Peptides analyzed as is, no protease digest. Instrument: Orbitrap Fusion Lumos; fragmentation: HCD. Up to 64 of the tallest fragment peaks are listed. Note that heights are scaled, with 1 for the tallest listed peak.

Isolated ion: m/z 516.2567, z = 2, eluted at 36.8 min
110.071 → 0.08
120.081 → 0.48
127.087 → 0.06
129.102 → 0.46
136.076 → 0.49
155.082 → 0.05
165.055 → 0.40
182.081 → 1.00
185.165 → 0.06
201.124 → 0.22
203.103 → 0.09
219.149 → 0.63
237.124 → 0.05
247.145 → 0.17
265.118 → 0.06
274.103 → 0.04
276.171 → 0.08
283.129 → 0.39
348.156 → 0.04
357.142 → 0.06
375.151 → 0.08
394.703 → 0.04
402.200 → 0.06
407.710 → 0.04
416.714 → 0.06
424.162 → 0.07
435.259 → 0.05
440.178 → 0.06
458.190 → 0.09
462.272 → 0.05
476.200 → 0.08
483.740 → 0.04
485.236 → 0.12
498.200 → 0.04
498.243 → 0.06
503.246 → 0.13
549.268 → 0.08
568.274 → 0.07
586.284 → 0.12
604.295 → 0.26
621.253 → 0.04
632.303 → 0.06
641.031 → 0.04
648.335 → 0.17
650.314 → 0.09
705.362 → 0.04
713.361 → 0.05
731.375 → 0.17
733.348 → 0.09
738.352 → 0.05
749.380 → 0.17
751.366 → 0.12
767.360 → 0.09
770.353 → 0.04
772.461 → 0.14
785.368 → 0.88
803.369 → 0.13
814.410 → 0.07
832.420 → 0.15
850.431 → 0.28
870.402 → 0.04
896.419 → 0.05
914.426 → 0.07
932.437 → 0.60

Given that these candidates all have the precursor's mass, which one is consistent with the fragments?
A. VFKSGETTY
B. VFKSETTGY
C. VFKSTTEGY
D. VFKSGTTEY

Option A.

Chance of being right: 99%
Interpreted peaks:
mz,ion
182.081,y1
283.129,y2
785.368,y7
932.437,y8
247.145,b2
462.272,b4
648.335,b6
749.380,b7
850.431,b8
265.118,y2-H2O
767.360,y7-H2O
914.426,y8-H2O
731.375,b7-H2O
832.420,b8-H2O
416.714,b8-H2O++
219.149,a2
203.103,internal-TT
274.103,internal-SGE
276.171,internal-FK
375.151,internal-SGET
402.200,internal-KSGE
120.081,F immonium
136.076,Y immonium